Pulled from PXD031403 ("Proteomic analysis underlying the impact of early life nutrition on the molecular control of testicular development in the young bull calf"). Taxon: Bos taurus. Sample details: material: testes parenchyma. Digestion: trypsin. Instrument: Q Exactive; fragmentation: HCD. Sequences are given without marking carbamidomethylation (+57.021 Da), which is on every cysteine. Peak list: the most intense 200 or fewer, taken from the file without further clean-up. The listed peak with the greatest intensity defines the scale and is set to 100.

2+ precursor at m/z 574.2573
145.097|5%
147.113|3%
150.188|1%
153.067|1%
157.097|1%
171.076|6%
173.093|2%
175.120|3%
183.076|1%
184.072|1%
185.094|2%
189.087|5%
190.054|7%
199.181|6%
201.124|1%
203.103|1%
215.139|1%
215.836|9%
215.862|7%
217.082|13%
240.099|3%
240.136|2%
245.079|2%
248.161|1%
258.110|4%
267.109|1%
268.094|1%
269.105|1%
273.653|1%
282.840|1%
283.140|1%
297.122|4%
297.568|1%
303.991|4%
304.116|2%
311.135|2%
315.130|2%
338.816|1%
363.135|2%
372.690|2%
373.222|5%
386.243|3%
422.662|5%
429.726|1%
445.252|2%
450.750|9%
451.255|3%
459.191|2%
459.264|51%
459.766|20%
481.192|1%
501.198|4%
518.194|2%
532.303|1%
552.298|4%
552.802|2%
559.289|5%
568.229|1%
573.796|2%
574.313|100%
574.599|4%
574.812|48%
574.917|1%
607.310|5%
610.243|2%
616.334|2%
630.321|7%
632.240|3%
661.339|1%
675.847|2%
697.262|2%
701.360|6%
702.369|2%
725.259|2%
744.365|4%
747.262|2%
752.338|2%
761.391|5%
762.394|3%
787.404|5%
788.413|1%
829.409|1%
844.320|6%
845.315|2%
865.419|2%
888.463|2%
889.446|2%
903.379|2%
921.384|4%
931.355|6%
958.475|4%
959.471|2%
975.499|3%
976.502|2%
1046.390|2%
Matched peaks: 630.32 -> y6, 190.05 -> b1, 701.36 -> y7, 559.29 -> y5, 373.22 -> y3, 958.48 -> y9, 175.12 -> y1, 959.47 -> y9+i, 702.37 -> y7+i, 518.19 -> b4, 829.41 -> y8
Peptide matches:
* [Acetyl]-M[Oxidation]EQAAGEPTR 0.90
PTMs: acetylation on the N-terminus and oxidation on M1
Calculated monoisotopic mass: 1146.4975 Da
Precursor mass error: +2.2 ppm
Matched intensity: 9%
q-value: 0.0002
Protein match: Sterol-4-alpha-carboxylate 3-dehydrogenase, decarboxylating (NSDHL, Q3ZBE9)
Location: 1-10
Another precursor seems to contribute: ATQAHENIIHSSGATGK [z=3] - 147.11 -> y1, 173.09 -> b2, 607.31 -> y7, 744.37 -> y8, 752.34 -> b7, 865.42 -> b8